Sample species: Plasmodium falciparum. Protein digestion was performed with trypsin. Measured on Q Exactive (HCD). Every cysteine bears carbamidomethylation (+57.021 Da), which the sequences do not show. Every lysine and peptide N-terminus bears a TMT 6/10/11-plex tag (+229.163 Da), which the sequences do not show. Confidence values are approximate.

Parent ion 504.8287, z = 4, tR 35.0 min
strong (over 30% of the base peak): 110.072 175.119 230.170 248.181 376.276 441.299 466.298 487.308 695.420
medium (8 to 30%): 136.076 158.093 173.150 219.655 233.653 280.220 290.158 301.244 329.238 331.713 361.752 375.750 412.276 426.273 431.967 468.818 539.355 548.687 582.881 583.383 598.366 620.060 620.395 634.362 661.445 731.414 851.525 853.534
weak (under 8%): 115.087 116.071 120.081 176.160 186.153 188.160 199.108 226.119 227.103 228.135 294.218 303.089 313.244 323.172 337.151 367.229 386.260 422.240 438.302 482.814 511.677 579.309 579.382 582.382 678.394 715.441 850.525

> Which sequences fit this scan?
- KYTIKPPQVVR: confident

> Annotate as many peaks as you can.
- 175.119: y1 +R
- 598.366: y5
- 695.420: y6 +P
- 583.383: y8^2 +IK
- 715.441: y10^2 +YT
- 294.218: b1^2 +K
- 375.750: b2^2 +Y
- 426.273: b3^2 +T
- 482.814: b4^2 +I
- 661.445: b5^2 +K
- 441.299: b5^3
- 548.687: b8^3 +PPQ
- 158.093: y1-NH3
- 678.394: y6-NH3
- 323.172: int(PPQ)
- 422.240: int(PPQV)
- 136.076: immonium Y
- 230.170: tag ion

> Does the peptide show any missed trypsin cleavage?
1, after K1.

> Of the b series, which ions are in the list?
b1, b2, b3, b4, b5 and b8.

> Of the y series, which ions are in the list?
y1, y5, y6, y8 and y10.